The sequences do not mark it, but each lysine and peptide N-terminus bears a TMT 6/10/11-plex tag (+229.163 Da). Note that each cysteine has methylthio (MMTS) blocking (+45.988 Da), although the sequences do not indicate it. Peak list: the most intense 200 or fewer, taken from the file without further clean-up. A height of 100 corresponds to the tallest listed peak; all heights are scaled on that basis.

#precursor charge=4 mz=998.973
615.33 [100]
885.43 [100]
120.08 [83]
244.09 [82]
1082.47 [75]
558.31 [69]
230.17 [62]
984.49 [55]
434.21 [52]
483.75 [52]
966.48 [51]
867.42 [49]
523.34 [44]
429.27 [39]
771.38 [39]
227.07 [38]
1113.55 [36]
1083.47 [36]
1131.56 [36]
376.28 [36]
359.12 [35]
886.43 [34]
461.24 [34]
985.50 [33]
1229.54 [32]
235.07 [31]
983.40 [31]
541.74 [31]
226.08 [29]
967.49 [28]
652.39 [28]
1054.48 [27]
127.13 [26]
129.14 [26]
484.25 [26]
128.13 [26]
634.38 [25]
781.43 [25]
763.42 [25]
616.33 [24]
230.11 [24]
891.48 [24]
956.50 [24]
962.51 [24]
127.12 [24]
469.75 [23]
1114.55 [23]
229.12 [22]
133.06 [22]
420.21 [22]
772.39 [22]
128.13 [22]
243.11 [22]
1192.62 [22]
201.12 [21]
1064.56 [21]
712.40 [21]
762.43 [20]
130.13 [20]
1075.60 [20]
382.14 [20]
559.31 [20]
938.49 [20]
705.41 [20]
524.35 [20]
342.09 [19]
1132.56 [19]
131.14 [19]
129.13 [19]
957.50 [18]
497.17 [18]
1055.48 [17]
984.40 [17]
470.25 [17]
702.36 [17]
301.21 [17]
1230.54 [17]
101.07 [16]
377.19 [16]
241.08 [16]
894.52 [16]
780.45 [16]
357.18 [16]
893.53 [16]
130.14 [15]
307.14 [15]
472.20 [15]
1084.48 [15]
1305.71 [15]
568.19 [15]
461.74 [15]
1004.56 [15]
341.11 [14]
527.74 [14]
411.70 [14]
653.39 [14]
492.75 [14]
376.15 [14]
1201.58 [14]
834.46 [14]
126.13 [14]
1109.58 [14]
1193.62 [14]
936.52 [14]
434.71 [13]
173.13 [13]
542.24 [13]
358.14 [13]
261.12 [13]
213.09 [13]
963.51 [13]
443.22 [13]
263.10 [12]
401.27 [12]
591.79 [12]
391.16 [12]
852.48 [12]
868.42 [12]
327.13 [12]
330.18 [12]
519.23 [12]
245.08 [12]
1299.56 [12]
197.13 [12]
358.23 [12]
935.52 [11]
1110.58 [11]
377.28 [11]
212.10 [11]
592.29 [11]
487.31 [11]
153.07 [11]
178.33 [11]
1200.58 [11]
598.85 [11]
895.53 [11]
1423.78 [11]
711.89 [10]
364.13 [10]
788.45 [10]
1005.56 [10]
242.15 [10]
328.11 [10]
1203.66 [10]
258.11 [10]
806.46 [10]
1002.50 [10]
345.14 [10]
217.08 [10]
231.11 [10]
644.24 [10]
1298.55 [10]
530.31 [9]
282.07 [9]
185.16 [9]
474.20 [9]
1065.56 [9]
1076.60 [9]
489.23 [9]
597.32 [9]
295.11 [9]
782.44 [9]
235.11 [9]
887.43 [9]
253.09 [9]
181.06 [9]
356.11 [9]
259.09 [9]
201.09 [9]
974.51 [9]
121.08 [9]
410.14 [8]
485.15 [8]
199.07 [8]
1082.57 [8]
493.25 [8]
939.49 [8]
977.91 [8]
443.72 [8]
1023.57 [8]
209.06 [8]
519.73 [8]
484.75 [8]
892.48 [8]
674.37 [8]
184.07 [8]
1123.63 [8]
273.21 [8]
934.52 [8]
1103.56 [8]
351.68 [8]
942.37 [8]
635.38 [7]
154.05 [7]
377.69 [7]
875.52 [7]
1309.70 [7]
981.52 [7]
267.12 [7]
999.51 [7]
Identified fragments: 133.06 y1 +N; 261.12 y2 +Q; 376.15 y3 +D; 489.23 y4 +I; 301.21 b1 +A; 358.23 b2 +G; 429.27 b3 +A; 558.31 b4 +E; 615.33 b5 +G; 702.36 b6 +S; 983.40 b8 +S(ph)N; 1082.47 b9 +V; 1229.54 b10 +F; 243.11 y2-18; 244.09 y2-17; 358.14 y3-18; 359.12 y3-17; 472.20 y4-17; 597.32 b5-18; 771.38 b7-98; 885.43 b8-98; 984.49 b9-98; 1131.56 b10-98; 1298.55 b11-18; 273.21 a1; 401.27 a3; 530.31 a4; 674.37 a6; 1054.48 a9; 258.11 int(GAE); 327.13 int(DQT-18); 345.14 int(DQT); 357.18 int(IDQ); 364.13 int(FSM(ox)-18); 382.14 int(FSM(ox)); 391.16 int(FDQ); 410.14 int(M(ox)FD); 497.17 int(SM(ox)FD); 634.38 int(EFK); 705.41 int(FKEA); 762.43 int(QEFK); 763.42 int(EFKE); 101.07 immonium Q; 120.08 immonium F; 230.17 cleaved tag; 126.13 reporter; 127.12 reporter; 127.13 reporter; 128.13 reporter; 128.13 reporter; 129.13 reporter; 129.14 reporter; 130.13 reporter; 130.14 reporter; 131.14 reporter; 121.08 immonium F 13C; 559.31 b4 13C; 616.33 b5 13C; 635.38 int(EFK) 13C; 772.39 b7-98 13C; 886.43 b8-98 13C; 887.43 b8-98 13C2; 984.40 b8 13C; 985.50 b9-98 13C; 1055.48 a9 13C; 1083.47 b9 13C; 1084.48 b9 13C2; 1132.56 b10-98 13C; 1230.54 b10 13C; 1299.56 b11-18 13C
Call: AGAEGSS(ph)NVFSM(ox)FDQTQIQEFKEAFTVIDQN (0.75); else AGAEGS(ph)SNVFSM(ox)FDQTQIQEFKEAFTVIDQN (0.15)
Taxon: Mus musculus

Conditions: Species: Mus musculus. Recorded for this sample: strain: C57BL/6J; material: quadriceps muscle; extract: TiO2 phosphopeptide enrichment (acetyl-lysine flow-through); sex: male; mixed groups: young, aged, aged + Corylin, pooled reference. Digestion of the proteins employed trypsin. Analysis was carried out on Orbitrap Fusion Lumos.